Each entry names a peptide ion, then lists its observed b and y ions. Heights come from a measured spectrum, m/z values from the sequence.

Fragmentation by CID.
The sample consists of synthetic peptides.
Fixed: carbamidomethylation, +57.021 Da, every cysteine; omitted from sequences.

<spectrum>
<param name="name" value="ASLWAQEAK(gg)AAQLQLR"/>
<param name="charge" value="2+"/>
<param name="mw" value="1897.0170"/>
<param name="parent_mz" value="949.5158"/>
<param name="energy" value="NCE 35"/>
<m_z>288.203 416.262 458.240 521.312 529.346 556.830 585.799 621.317 657.404 685.347 720.900 728.441 786.378 799.478 805.918 813.939 857.415 862.460 870.481 913.997 1041.616 1099.553 1112.653 1170.590 1241.696 1369.755 1440.792 1482.770 1610.828 1626.871 1723.913</m_z>
<intensity>5 24 8 1 58 2 3 1 66 2 10 73 14 100 6 37 17 1 13 4 49 27 49 19 59 46 20 13 7 1 8</intensity>
<assignment>"y2" "y3" "b4" "y8(2+)" "y4" "y9(2+)" "b10(2+)" "b11(2+)" "y5" "b12(2+)" "y12(2+)" "y6" "b7" "y7" "b14(2+)" "y13(2+)" "b8" "b15(2+)" "y14(2+)" "y15(2+)" "y8" "b9" "y9" "b10" "y10" "y11" "y12" "b13" "b14" "y13" "b15"</assignment>
</spectrum>

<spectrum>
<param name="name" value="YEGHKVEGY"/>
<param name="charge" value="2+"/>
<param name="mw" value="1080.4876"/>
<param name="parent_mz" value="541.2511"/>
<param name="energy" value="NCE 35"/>
<m_z>182.081 239.103 293.113 350.135 357.682 366.687 368.145 395.198 422.203 450.714 459.719 467.214 487.194 595.309 615.289 714.357 732.367 789.389 843.400 900.421 918.432</m_z>
<intensity>19 18 37 15 2 5 4 72 24 57 46 4 14 24 10 22 13 100 29 13 10</intensity>
<assignment>"y1" "y2" "b2" "b3" "b6(2+)" "y6(2+)" "y3" "y7(2+)" "b7(2+)" "b8(2+)" "y8(2+)" "y4" "b4" "y5" "b5" "b6" "y6" "y7" "b7" "b8" "y8"</assignment>
</spectrum>

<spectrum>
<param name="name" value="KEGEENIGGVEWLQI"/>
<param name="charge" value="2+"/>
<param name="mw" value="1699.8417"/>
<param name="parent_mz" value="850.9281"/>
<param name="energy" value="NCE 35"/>
<m_z>260.160 373.245 429.204 444.209 457.714 559.324 571.770 573.251 664.810 687.294 688.366 721.352 785.381 787.435 800.378 857.400 901.478 914.421 1013.490 1014.562 1128.605 1142.532 1257.647 1328.612 1441.696 1443.711</m_z>
<intensity>7 8 4 4 1 9 2 7 9 9 14 26 100 4 51 4 23 6 41 34 5 32 2 24 48 17</intensity>
<assignment>"y2" "y3" "b8(2+)" "b4" "b9(2+)" "y4" "b11(2+)" "b5" "b12(2+)" "b6" "y5" "b13(2+)" "b14(2+)" "y6" "b7" "b8" "y8" "b9" "b10" "y9" "y10" "b11" "y11" "b12" "b13" "y13"</assignment>
</spectrum>

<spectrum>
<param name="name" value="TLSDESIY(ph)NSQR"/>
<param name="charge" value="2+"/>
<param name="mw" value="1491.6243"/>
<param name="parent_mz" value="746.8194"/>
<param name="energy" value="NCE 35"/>
<m_z>302.171 303.178 390.210 417.198 504.252 538.724 546.241 596.238 633.273 639.754 696.296 860.366 947.398 989.386 1076.441 1103.429 1190.461 1191.468 1278.500 1318.520</m_z>
<intensity>1 3 4 3 9 2 5 2 6 100 2 9 22 3 4 2 2 5 16 2</intensity>
<assignment>"b3" "y2" "y3" "b4" "y4" "y8(2+)" "b5" "y9(2+)" "b6" "y10(2+)" "y11(2+)" "y6" "y7" "b8" "y8" "b9" "b10" "y9" "y10" "b11"</assignment>
</spectrum>

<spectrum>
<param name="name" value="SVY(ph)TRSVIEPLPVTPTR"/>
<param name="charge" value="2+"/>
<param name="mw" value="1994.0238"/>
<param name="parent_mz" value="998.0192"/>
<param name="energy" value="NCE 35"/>
<m_z>373.219 430.137 440.766 474.267 531.185 573.336 611.364 654.880 663.329 670.388 687.286 711.855 732.930 761.389 774.318 783.472 811.913 860.440 873.387 880.525 904.969 910.963 954.503 986.471 1009.568 1115.513 1122.652 1212.566 1221.720 1308.752 1325.650 1422.703 1464.853 1521.771 1622.819 1820.919</m_z>
<intensity>9 7 1 44 3 5 1 1 2 52 11 3 10 7 6 18 4 1 6 100 16 1 9 19 26 78 28 2 13 25 51 7 2 59 2 3</intensity>
<assignment>"y3" "b3" "y8(2+)" "y4" "b4" "y5" "y11(2+)" "y12(2+)" "b11(2+)" "y6" "b5" "b12(2+)" "y13(2+)" "b13(2+)" "b6" "y7" "b14(2+)" "b15(2+)" "b7" "y8" "y15(2+)" "b16(2+)" "y16(2+)" "b8" "y9" "b9" "y10" "b10" "y11" "y12" "b11" "b12" "y13" "b13" "b14" "b16"</assignment>
</spectrum>

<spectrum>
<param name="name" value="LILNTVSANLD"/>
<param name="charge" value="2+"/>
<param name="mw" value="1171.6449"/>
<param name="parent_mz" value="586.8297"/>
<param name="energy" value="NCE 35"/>
<m_z>227.175 247.129 340.259 361.172 432.209 454.302 519.241 555.350 618.309 654.419 719.357 741.451 812.488 833.400 926.531 1039.615 1059.568</m_z>
<intensity>5 8 7 7 8 22 100 24 12 91 8 11 11 8 30 8 4</intensity>
<assignment>"b2" "y2" "b3" "y3" "y4" "b4" "y5" "b5" "y6" "b6" "y7" "b7" "b8" "y8" "b9" "b10" "y10"</assignment>
</spectrum>

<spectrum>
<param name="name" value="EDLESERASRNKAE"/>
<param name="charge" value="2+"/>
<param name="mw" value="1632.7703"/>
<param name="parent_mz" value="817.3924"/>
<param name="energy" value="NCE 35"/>
<m_z>466.257 530.778 574.235 644.300 695.358 704.369 708.347 743.866 752.871 775.406 930.416 931.507</m_z>
<intensity>7 1 16 4 100 3 4 12 19 4 1 2</intensity>
<assignment>"y8(2+)" "y9(2+)" "b5" "b11(2+)" "y12(2+)" "y6" "b12(2+)" "b13(2+)" "y13(2+)" "y7" "b8" "y8"</assignment>
</spectrum>

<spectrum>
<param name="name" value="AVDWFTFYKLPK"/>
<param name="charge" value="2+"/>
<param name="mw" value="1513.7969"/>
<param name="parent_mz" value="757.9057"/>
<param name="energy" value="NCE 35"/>
<m_z>244.166 286.140 357.250 448.766 472.219 485.345 522.300 579.785 615.340 619.287 648.408 672.853 684.853 720.335 722.387 795.476 867.404 896.524 1030.467 1043.592 1158.562 1229.672 1271.646 1344.699</m_z>
<intensity>31 10 28 6 10 16 4 3 100 12 29 97 1 7 9 34 7 90 22 75 15 16 65 19</intensity>
<assignment>"y2" "b3" "y3" "y7(2+)" "b4" "y4" "y8(2+)" "b9(2+)" "y9(2+)" "b5" "y5" "y10(2+)" "b11(2+)" "b6" "y11(2+)" "y6" "b7" "y7" "b8" "y8" "b9" "y9" "b10" "y10"</assignment>
</spectrum>